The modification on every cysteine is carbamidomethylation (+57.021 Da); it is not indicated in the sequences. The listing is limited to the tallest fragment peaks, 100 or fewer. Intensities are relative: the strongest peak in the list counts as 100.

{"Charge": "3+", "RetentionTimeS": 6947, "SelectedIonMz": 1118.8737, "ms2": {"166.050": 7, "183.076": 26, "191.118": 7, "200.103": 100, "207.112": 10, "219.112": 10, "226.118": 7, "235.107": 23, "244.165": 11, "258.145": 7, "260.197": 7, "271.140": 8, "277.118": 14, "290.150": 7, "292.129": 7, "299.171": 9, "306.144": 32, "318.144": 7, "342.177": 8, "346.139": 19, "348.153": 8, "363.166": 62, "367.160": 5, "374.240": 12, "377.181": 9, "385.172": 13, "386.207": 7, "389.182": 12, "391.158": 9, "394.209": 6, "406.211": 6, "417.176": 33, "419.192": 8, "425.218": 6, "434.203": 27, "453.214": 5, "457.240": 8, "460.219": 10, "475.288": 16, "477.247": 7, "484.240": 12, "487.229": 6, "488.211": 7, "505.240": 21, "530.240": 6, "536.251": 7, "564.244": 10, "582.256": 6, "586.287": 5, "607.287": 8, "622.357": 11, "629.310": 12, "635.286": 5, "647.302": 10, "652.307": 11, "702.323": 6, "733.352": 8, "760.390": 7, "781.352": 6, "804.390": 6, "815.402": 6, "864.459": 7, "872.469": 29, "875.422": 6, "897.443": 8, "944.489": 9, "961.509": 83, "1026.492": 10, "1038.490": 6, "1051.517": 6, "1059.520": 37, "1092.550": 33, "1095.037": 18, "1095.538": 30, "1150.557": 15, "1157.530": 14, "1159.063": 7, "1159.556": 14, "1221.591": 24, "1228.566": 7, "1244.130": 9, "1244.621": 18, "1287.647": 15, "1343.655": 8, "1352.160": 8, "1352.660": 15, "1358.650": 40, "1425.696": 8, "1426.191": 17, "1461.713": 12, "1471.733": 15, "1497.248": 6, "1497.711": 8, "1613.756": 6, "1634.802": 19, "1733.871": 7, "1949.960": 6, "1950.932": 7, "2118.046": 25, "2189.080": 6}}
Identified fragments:
200.10 → b(2)
961.51 → y(9)
363.17 → b(3)
1358.65 → y(12)
1059.52 → y(19)(2+)
1092.55 → y(10)
417.18 → b(4)-17
306.14 → YAA internal
1095.54 → y(20)(2+) M+1
434.20 → b(4)
183.08 → b(2)-17
2118.05 → y(19)
1221.59 → y(11)
235.11 → YA internal
505.24 → b(5)
346.14 → b(3)-17
1634.80 → y(14)
1244.62 → y(23)(2+) M+1
1095.04 → y(20)(2+)
1426.19 → y(26)(2+) M+1
475.29 → y(4)
1352.66 → y(25)(2+) M+1
1287.65 → y(24)(2+)
1471.73 → y(13)
1150.56 → y(21)-17(2+)
1159.56 → y(21)(2+) M+1
277.12 → FE internal
385.17 → PASE internal
374.24 → y(3)
484.24 → PASEV internal
622.36 → y(5)
652.31 → b(6)
219.11 → AF internal
647.30 → PASEVY internal
207.11 → YA-28 internal
299.17 → GLQ internal
1244.13 → y(23)(2+)
944.49 → y(9)-17
377.18 → QFT internal
1343.66 → y(25)-17(2+)
1425.70 → y(26)(2+)
348.15 → AFE internal
419.19 → AAFE internal
1352.16 → y(25)(2+)
1733.87 → y(15)
488.21 → b(5)-17
477.25 → a(5)
290.15 → AAF internal
1159.06 → y(21)(2+)
864.46 → y(8)
258.15 → SGL internal
191.12 → AF-28 internal
260.20 → y(2)
292.13 → QY internal
781.35 → b(7)
2189.08 → y(20)
1949.96 → y(17)
487.23 → b(5)-18
406.21 → a(4)
1038.49 → b(10)
635.29 → b(6)-17
453.21 → YAAF internal
Peptide: AQYAAFESGLQAPASEVYLHEMPGGQFTNLK - 0.99
Modified residues: none; Precursor mass error: -1.0 ppm; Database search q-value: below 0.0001; Taxon: Ruegeria pomeroyi; Residues the ladder does not order: A1-Q2, G9-L10, P13-A14, S15-E16, G24-Q26, L30-K31

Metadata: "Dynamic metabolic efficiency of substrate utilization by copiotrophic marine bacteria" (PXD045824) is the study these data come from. The study covers Alteromonas macleodii and Ruegeria pomeroyi DSS-3. Sample conditions: strain: DSS-3; material: cells; medium: glucose + acetate. Proteolytic enzyme: trypsin. These spectra were measured on Orbitrap Fusion.